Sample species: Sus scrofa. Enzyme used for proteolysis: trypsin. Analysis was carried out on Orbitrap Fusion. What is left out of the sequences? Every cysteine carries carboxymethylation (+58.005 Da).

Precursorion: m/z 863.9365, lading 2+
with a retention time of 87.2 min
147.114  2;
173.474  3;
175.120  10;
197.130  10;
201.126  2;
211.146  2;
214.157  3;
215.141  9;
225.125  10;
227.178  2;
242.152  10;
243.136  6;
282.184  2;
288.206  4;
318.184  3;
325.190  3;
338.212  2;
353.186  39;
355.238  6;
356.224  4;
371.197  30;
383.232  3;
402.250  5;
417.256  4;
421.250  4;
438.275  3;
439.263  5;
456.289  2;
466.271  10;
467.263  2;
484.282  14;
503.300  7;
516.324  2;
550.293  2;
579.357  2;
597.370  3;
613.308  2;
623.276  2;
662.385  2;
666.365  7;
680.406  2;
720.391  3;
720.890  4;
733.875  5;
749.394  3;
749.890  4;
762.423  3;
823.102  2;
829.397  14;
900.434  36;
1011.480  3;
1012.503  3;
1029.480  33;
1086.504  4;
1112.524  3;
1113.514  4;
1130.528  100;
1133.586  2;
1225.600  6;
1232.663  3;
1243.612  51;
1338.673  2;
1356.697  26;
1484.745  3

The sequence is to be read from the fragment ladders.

The precursor at m/z 863.9365 with charge 2+ has a neutral mass of 1725.858 Da.

Start at 19.018 (water plus a proton) and follow the y series from the C-terminus:
y1 175.120: +156.102 = R
y2 288.206: +113.086 = L/I
y3 402.250: +114.044 = N
y4 503.300: +101.050 = T
y5 666.365: +163.065 = Y
y6 829.397: +163.032 = M(+31.99)
y7 900.434: +71.037 = A
y8 1029.480: +129.046 = E
y9 1130.528: +101.048 = T
y10 1243.612: +113.084 = L/I
y11 1356.697: +113.085 = L/I
y12 1484.745: +128.048 = Q
What remains between the final y ion and the whole peptide (MH+)? 242.12 = maybe E + L/I, or K + N, or N + Q; order not shown

b ladder (N-terminus first), start = proton (1.007):
b2 243.136: +242.129 = maybe E + L/I, or K + N; order not shown
b3 371.197: +128.061 = Q
b4 484.282: +113.085 = L/I
b5 597.370: +113.088 = L/I

Partial sequence: [gap 242.129]QLLTEAM[Dioxidation]YTNLR. Read L as L or I.

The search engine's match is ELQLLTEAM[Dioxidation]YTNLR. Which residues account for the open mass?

242.129: EL, 242.127 by calculation
Peptide mass: 1725.861 Da (calculated).

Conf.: strong
Peaks accounted for: 175.120 y1+; 214.157 internal LQ-CO; 215.141 a2+; 225.125 b2-H2O+; 227.178 internal LL; 242.152 internal LQ; 243.136 b2+; 288.206 y2+; 353.186 b3-H2O+; 355.238 internal LQL; 371.197 b3+; 402.250 y3+; 456.289 a4+; 466.271 b4-H2O+; 484.282 b4+; 503.300 y4+; 579.357 b5-H2O+; 597.370 b5+; 613.308 y10-H2O++; 666.365 y5+; 680.406 b6-H2O+; 733.875 y12-H2O++; 829.397 y6+; 900.434 y7+; 1029.480 y8+; 1112.524 y9-H2O+; 1130.528 y9+; 1225.600 y10-H2O+; 1243.612 y10+; 1356.697 y11+; 1484.745 y12+